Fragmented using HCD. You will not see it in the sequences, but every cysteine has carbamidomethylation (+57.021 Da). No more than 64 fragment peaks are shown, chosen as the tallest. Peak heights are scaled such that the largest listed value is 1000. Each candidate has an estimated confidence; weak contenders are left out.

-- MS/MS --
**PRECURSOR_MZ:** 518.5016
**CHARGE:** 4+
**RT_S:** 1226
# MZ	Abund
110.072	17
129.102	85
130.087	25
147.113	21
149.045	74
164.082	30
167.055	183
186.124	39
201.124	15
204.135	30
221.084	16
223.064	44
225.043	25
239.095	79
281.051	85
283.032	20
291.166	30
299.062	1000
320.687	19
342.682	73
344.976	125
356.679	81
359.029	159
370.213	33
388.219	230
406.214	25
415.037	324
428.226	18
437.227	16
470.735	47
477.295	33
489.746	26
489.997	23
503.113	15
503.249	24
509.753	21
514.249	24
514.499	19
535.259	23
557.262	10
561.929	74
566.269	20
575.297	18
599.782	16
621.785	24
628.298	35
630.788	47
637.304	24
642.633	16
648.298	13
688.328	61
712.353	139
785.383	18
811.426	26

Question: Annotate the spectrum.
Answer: 110.072 is immonium H | 129.102 is y(1)-18 | 130.087 is y(1)-17 | 147.113 is y(1) | 186.124 is y(2)-18 | 204.135 is y(2) | 291.166 is y(3) | 356.679 is b(5)(2+) | 370.213 is y(4)-18 | 388.219 is y(4) | 406.214 is b(6)(2+) | 428.226 is b(3) | 437.227 is y(9)(2+) | 470.735 is b(7)(2+) | 503.249 is y(5) | 514.249 is precursor-17(4+) | 514.499 is precursor-17(4+) iso1 | 535.259 is b(8)(2+) | 557.262 is y(11)-18(2+) | 561.929 is b(14)(3+) | 566.269 is y(11)(2+) | 575.297 is b(4) | 599.782 is b(9)(2+) | 621.785 is y(12)-18(2+) | 628.298 is b(10)(2+) | 630.788 is y(12)(2+) | 688.328 is y(7) | 712.353 is b(5) | 811.426 is b(6)

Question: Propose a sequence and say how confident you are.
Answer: [+43.0058]-N[+0.9840]LRFHVEEEGKGQDPSGK
Confidence: very strong
Could also be: none close

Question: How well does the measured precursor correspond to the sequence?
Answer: The error is +0.3 ppm, given a calculated m/z of 518.5014.

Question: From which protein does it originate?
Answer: Phosphoglycerate kinase 2 (PGK2, P07205), residues 121 to 138.